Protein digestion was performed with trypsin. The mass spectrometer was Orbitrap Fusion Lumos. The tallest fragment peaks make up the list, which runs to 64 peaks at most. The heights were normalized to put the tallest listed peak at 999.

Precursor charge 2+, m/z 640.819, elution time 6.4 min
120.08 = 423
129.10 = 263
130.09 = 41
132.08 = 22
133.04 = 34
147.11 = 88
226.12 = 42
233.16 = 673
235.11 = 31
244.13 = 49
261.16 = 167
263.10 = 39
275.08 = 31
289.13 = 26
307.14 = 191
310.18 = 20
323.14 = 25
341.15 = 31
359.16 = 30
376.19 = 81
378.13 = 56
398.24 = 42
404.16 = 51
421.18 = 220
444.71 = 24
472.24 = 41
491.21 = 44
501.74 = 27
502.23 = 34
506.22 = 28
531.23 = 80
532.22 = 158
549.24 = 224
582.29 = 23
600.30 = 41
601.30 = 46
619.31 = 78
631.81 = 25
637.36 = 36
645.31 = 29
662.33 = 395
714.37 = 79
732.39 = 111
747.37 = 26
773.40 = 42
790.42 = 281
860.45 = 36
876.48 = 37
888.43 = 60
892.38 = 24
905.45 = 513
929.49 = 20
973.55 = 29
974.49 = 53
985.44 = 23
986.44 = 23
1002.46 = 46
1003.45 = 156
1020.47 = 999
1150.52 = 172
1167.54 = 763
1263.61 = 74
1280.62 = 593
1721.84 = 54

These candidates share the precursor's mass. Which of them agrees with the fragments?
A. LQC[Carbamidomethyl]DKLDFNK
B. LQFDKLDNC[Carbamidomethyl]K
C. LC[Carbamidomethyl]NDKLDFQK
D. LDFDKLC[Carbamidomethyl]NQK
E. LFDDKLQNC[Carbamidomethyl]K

E
Per candidate, the matched b and y ions number 5 for A, 6 for B, 2 for C, 10 for D and 16 for E.

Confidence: 99%
Matched peaks:
mz,ion
120.08,imm(F)
129.10,y1-H2O
130.09,y1-NH3
133.04,imm(C(cam))
147.11,y1
233.16,a2
235.11,int(FD-CO)
244.13,int(DK)
261.16,b2
263.10,int(FD)
275.08,int(NC[Carbamidomethyl])
289.13,y2-H2O
307.14,y2
359.16,int(DDK)
376.19,b3
378.13,int(FDD)
404.16,y3-NH3
421.18,y3
444.71,y7-NH3²⁺
472.24,int(DDKL)
491.21,b4
501.74,y8-H2O²⁺
502.23,y8-NH3²⁺
506.22,int(FDDK)
531.23,y4-H2O
532.22,y4-NH3
549.24,y4
601.30,b5-H2O
619.31,b5
631.81,precursor-H2O²⁺
662.33,y5
714.37,b6-H2O
732.39,b6
773.40,y6-NH3
790.42,y6
860.45,b7
888.43,y7-NH3
905.45,y7
974.49,b8
1002.46,y8-H2O
1003.45,y8-NH3
1020.47,y8
1150.52,y9-NH3
1167.54,y9
1280.62,precursor